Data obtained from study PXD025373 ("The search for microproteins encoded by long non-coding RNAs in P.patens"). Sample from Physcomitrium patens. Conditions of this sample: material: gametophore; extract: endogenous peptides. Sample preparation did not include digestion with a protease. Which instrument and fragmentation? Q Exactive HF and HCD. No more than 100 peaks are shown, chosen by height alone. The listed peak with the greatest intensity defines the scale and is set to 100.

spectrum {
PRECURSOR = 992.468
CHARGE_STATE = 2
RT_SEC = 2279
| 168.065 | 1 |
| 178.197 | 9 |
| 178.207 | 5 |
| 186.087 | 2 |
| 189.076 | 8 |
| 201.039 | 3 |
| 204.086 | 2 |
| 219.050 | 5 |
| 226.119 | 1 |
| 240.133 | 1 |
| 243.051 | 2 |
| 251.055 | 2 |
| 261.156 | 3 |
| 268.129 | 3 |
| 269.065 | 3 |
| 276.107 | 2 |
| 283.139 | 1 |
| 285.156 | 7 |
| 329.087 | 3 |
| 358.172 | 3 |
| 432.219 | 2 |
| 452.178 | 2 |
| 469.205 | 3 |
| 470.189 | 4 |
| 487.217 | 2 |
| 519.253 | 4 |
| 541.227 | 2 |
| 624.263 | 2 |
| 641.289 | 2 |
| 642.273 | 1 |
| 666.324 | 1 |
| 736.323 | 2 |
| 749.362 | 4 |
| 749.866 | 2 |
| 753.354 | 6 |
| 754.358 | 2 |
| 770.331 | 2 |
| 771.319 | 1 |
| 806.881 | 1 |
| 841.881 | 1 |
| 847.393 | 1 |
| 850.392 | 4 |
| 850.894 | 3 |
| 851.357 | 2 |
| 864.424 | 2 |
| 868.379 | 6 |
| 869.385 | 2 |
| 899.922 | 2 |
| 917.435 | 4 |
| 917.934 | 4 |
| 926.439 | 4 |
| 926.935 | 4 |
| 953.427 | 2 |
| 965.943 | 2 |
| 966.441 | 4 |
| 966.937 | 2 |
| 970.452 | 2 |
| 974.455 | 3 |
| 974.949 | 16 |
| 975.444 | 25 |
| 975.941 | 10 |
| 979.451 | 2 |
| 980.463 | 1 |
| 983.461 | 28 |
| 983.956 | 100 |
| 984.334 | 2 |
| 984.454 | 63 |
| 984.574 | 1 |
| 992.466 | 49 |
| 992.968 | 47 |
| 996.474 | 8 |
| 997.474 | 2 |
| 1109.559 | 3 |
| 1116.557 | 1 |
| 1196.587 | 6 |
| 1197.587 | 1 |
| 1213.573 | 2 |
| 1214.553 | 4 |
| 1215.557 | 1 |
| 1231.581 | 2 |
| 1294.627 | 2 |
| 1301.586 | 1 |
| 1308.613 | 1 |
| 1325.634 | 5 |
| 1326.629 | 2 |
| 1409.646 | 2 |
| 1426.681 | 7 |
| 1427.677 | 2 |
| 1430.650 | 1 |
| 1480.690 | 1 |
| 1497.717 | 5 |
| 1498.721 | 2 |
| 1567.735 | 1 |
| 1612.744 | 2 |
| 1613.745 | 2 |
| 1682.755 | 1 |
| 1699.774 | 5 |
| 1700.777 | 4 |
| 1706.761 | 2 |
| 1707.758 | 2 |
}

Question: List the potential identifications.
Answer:
#1 QGVSDATESIKDSFSGNKN: firm, 99%

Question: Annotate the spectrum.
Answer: 261.156 -> y2, 432.219 -> y4, 519.253 -> y5, 666.324 -> y6, 753.354 -> y7, 868.379 -> y8, 996.474 -> y9, 1109.559 -> y10, 1196.587 -> y11, 1325.634 -> y12, 1426.681 -> y13, 1497.717 -> y14, 749.362 -> y14++, 1612.744 -> y15, 806.881 -> y15++, 1699.774 -> y16, 850.392 -> y16++, 899.922 -> y17++, 186.087 -> b2, 285.156 -> b3, 487.217 -> b5, 1116.557 -> b11, 1231.581 -> b12, 926.439 -> b18++, 358.172 -> y3-NH3, 736.323 -> y7-NH3, 851.357 -> y8-NH3, 979.451 -> y9-NH3, 1308.613 -> y12-NH3, 1409.646 -> y13-NH3, 1480.690 -> y14-NH3, 1682.755 -> y16-NH3, 841.881 -> y16-NH3++, 268.129 -> b3-NH3, 469.205 -> b5-H2O, 470.189 -> b5-NH3, 541.227 -> b6-NH3, 641.289 -> b7-H2O, 642.273 -> b7-NH3, 770.331 -> b8-H2O, 771.319 -> b8-NH3, 970.452 -> b10-H2O, 1213.573 -> b12-H2O, 1214.553 -> b12-NH3, 1301.586 -> b13-NH3, 1706.761 -> b17-NH3, 917.435 -> b18-H2O++, 983.461 -> prec-H2O++, 983.956 -> prec-NH3++, 992.466 -> prec++, 749.866 -> y14++ 13C, 754.358 -> y7 13C, 850.894 -> y16++ 13C, 869.385 -> y8 13C, 917.934 -> b18-H2O++ 13C, 926.935 -> b18++ 13C, 984.454 -> prec-NH3++ 13C, 992.968 -> prec++ 13C, 997.474 -> y9 13C, 1197.587 -> y11 13C, 1215.557 -> b12-NH3 13C, 1326.629 -> y12 13C, 1427.677 -> y13 13C, 1498.721 -> y14 13C, 1613.745 -> y15 13C, 1700.777 -> y16 13C, 1707.758 -> b17-NH3 13C

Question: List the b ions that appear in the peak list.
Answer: b2, b3, b5, b11, b12 and b18.

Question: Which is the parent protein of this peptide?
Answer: Uncharacterized protein (LOC112295848, A0A2K1IWY2), residues 183 to 201.